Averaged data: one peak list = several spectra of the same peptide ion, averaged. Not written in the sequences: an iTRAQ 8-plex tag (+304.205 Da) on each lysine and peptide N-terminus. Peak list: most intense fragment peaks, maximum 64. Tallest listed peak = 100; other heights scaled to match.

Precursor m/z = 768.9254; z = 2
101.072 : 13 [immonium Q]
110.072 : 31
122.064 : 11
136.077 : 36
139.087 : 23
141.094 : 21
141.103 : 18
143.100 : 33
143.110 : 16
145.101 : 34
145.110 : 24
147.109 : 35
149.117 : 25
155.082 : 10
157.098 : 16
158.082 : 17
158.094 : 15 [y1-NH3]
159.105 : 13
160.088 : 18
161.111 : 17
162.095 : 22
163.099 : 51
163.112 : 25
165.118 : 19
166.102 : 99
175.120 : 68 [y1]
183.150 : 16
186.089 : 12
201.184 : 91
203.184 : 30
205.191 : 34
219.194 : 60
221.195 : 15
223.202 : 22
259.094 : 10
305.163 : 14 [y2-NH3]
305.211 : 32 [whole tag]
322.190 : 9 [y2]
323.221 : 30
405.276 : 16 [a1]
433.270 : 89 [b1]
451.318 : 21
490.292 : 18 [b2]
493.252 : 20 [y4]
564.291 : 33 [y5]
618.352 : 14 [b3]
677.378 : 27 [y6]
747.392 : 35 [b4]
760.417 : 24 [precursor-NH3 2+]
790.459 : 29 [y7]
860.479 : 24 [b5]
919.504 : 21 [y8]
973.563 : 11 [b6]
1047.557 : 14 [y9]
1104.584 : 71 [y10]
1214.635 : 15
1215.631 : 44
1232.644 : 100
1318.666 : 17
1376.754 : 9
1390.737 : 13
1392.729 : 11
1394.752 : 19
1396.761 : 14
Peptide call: QGQEIIAGNFR (prob. 99%)
Mods: only the fixed ones
Calculated monoisotopic mass: 1535.8363 Da
Share of listed intensity explained: 33%
Protein match: Glutamine transport system permease protein GlnP (glnP, P0AEQ6)
Position in protein: 176-186
Organism: Escherichia coli

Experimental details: The sample was obtained from Escherichia coli. Peptides were fragmented with HCD.